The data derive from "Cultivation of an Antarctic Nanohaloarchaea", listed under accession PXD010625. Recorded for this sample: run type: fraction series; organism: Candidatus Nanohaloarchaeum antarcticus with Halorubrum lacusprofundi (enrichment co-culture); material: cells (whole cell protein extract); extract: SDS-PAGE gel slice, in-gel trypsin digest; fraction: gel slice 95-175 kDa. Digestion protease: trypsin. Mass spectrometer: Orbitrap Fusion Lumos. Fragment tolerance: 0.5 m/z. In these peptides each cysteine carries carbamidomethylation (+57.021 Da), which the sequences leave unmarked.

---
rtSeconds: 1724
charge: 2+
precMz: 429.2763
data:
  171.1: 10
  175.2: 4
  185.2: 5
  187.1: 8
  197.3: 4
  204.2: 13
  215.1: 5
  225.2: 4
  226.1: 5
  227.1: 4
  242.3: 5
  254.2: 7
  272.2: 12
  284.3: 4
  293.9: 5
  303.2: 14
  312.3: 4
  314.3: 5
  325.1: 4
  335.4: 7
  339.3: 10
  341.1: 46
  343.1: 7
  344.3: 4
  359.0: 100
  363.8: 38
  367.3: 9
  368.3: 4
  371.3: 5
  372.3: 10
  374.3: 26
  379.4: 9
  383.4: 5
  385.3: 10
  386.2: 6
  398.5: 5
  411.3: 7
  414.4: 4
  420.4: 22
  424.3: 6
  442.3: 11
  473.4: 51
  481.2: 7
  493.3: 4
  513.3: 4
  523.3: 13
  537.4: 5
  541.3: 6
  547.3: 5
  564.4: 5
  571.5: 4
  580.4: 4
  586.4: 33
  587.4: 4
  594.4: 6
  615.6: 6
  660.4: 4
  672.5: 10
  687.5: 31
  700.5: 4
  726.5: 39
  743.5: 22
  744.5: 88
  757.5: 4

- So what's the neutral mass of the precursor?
  856.538 Da, calculated as (m/z − 1.00728) × 2.

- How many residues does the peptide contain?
  Residues: 9.

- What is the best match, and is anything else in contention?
  LGTLVAVGK
Match confidence: almost certain

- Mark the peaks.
    204.2 y2
  303.2 y3
  374.3 y4
  473.4 y5
  586.4 y6
  687.5 y7
  744.5 y8
  171.1 b2
  272.2 b3
  385.3 b4
  187.1 y2-NH3
  254.2 b3-H2O
  367.3 b4-H2O
  537.4 b6-H2O
  420.4 precursor-H2O++
  587.4 y6 isotope

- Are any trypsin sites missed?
  Missed sites: 0.

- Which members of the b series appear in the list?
  b2, b3 and b4.

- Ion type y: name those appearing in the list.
  y2, y3, y4, y5, y6, y7 and y8.